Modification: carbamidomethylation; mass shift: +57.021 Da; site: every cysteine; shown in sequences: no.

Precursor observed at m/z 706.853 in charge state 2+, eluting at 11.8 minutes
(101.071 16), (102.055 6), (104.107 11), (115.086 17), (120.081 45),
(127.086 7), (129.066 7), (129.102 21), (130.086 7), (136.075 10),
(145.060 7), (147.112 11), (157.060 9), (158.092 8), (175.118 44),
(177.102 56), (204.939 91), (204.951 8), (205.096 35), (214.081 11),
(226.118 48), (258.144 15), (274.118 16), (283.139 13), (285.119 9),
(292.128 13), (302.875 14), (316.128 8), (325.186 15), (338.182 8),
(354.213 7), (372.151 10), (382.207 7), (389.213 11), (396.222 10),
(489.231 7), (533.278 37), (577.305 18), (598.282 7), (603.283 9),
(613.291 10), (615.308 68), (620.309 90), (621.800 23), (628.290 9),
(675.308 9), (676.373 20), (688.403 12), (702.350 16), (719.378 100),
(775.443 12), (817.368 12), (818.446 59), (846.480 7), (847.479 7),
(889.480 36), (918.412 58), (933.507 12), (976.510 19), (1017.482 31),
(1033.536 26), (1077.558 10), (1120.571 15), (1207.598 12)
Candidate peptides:
#1 LGPQVTSDPENQK (confident, 99%)
Modifications: none
Formula: C59H97N17O23
Explained intensity: 22%
Source protein: Sorbin and SH3 domain containing 1 (Sorbs1, A0A668KLG2)
Organism: Mus musculus
Observed mass: 1411.691 Da
Assigned peaks: Imm-Q (101.071); Imm-E (102.055); y1-H2O (129.102); y1-NH3 (130.086); y1 (147.112); y2-NH3 (258.144); y3 (389.213); b4 (396.222); y5-NH3 (598.282); y11-NH3++ (613.291); y5 (615.308); y11++ (621.800); y7 (817.368); y8 (918.412); y9 (1017.482)

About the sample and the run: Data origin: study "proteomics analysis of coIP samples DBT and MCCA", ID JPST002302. The origin of the sample is Mus musculus. Experimental condition: genotype: wild type; treatment: anti-MCCA antibody pull-down. The digesting enzyme was trypsin. Data were collected with HCD fragmentation on Q Exactive.